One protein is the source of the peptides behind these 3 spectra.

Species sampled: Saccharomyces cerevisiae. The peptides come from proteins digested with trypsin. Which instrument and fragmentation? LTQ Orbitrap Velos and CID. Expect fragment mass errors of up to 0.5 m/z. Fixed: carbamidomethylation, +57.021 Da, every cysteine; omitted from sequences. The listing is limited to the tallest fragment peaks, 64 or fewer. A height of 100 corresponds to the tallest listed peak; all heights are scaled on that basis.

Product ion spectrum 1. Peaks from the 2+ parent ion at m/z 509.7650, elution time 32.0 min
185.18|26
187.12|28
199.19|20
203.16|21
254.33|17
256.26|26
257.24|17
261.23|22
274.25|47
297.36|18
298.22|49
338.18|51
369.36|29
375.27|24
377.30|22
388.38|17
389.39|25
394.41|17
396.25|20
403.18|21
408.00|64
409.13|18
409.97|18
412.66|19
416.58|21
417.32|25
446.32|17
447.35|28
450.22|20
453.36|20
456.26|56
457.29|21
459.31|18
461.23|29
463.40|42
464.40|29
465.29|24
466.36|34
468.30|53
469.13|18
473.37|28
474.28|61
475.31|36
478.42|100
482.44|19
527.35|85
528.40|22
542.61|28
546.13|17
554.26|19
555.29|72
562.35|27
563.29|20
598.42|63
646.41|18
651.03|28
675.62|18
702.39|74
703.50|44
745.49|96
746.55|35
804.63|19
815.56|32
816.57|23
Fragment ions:
185.18	y1+
187.12	b2+
256.26	y2+
274.25	b3+
369.36	y3+
403.18	b4-H2O+
456.26	y4+
457.29	y4+ isotope
474.28	b5-H2O+
527.35	y5+
528.40	y5+ isotope
598.42	y6+
745.49	y7+
746.55	y7+ isotope
Sequence: GESFAASIAR(+10)
Chance of being right: 0.99

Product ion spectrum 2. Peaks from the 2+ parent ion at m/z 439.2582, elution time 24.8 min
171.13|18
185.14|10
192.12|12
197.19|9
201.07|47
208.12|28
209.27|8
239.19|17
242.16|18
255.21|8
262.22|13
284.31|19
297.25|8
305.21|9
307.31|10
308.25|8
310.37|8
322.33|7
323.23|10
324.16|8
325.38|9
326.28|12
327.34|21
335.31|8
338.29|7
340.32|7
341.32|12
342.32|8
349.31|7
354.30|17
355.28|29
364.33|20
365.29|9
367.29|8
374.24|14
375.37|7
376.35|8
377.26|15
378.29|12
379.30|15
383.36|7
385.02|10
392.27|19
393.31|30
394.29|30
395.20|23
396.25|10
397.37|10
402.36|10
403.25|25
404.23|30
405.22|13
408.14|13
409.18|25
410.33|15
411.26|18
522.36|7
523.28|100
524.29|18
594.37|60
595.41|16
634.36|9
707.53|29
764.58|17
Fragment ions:
171.13	b2+
262.22	y5++
284.31	b3+
297.25	y3+
338.29	b4-NH3+
354.30	y7++
355.28	b4+
523.28	y5+
524.29	y5+ isotope
594.37	y6+
595.41	y6+ isotope
707.53	y7+
764.58	y8+
Sequence: LGLAPEGSK(+6)
Chance of being right: 0.99

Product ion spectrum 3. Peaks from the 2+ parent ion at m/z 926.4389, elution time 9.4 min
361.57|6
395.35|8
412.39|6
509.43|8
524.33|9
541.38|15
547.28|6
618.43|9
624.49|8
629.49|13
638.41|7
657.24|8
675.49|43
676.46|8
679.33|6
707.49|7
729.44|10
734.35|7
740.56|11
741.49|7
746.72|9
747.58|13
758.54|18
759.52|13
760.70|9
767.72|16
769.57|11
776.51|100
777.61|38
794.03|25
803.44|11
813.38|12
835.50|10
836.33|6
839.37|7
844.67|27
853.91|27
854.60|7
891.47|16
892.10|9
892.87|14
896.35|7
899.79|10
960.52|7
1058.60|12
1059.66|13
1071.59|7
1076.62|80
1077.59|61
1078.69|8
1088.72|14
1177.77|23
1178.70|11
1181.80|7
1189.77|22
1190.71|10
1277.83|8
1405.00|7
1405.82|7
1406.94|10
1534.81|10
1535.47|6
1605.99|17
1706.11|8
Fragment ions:
361.57	b3+
675.49	b6+
676.46	b6+ isotope
758.54	b7-H2O+
767.72	b14++
776.51	b7+
777.61	b7+ isotope
960.52	b9+
1058.60	y10-H2O+
1059.66	y10-NH3+
1071.59	b10-NH3+
1076.62	y10+
1077.59	y10+ isotope
1088.72	b10+
1177.77	y11+
1178.70	y11+ isotope
1189.77	b11+
1190.71	b11+ isotope
1405.00	b13+
1405.82	b13+ isotope
1706.11	b16+
Sequence: K(+6)PENAETPSQTSQEATQ
Chance of being right: 0.99

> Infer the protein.
Sterol 24-C-methyltransferase ERG6 (ERG6, P25087).

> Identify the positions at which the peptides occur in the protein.
GESFAASIAR (97-106), LGLAPEGSK (327-335), KPENAETPSQTSQEATQ (367-383).

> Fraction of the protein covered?
Of 383 residues, they cover 36 (9%).